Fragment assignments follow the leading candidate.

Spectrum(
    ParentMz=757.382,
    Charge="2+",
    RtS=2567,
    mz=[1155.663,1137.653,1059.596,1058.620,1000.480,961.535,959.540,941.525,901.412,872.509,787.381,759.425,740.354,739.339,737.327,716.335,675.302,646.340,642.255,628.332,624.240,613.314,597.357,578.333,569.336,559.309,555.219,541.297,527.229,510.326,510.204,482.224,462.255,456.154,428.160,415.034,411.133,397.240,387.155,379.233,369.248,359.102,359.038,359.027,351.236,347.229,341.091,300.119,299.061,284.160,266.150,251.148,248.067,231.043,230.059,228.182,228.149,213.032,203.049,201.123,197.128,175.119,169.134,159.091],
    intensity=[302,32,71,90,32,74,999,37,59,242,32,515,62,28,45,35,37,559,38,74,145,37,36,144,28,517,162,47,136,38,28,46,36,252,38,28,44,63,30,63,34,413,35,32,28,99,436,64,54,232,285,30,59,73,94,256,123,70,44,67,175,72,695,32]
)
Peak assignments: y3 +SLK 347.23, y4 +D 462.26, y5 +P 559.31, y6 +S 646.34, y7 +L 759.43, y8 +I 872.51, y9 +S 959.54, y11 +PV 1155.66, y11^2 578.33, b2 +C(pyrocam)S 231.04, b3 +Q 359.10, b4 +P 456.15, b5 +V 555.22, b6 +S 642.26, y5-H2O 541.30, y6-H2O 628.33, y9-H2O 941.53, y11-H2O 1137.65, b2-H2O 213.03, b3-H2O 341.09, b6-H2O 624.24, b7-H2O 737.33, a2 203.05, a4 428.16, a5 527.23, int. PV-CO 169.13, int. PV 197.13, int. SI 201.12, int. PVS-H2O 266.15, int. PVS 284.16, int. SPD 300.12, int. PVSIL 510.33, int. PVSILS 597.36
Leading candidate: C(pyrocam)SQPVSILSPDSLK
Match probability: 75%

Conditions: The specimen is from Equus caballus. Sample details: material: spermatozoa (semen pellet). Cleaved with trypsin. Data were collected with HCD fragmentation on Q Exactive HF.